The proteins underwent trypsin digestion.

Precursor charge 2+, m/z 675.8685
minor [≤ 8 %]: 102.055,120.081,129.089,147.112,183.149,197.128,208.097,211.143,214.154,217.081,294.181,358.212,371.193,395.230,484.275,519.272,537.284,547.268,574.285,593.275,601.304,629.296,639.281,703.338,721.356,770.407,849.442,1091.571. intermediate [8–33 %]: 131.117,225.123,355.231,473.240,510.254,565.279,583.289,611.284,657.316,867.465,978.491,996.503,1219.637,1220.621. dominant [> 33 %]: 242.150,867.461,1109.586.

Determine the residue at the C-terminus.
Lysine, K.

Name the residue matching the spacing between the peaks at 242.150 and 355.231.
The gap equals 113.081 and corresponds to leucine or isoleucine (L/I), which has a residue mass of 113.084.

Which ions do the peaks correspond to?
  867.461 y7
  1109.586 y9
  242.150 b2
  996.503 y8
  225.123 b2-NH3
  657.316 y5
  355.231 b3
  978.491 y8-H2O
  1219.637 y10-H2O
  1220.621 y10-NH3
  510.254 y4
  473.240 internal-PLFD
  395.230 y3
  214.154 a2
  574.285 internal-PLFDT
  770.407 y6
  371.193 internal-QLE
  849.442 y7-H2O
  721.356 internal-PLFDTF
  484.275 b4
  147.112 y1
  294.181 y2
  211.143 internal-PL
  120.081 imm(F)
  1091.571 y9-H2O
  183.149 internal-PL-CO
  217.081 internal-DT
  358.212 internal-PLF
  102.055 imm(E)

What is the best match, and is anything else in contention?
LQLEPLFDTFK, confident

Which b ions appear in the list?
b2, b3 and b4.

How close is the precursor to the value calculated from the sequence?
Compared with the calculated m/z (675.8688), the error amounts to -0.5 ppm.

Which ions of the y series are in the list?
y1, y2, y3, y4, y5, y6, y7, y8 and y9.

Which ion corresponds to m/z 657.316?
The ion at m/z 657.316 is y5, corresponding to the last 5 residues (FDTFK), charge 1+.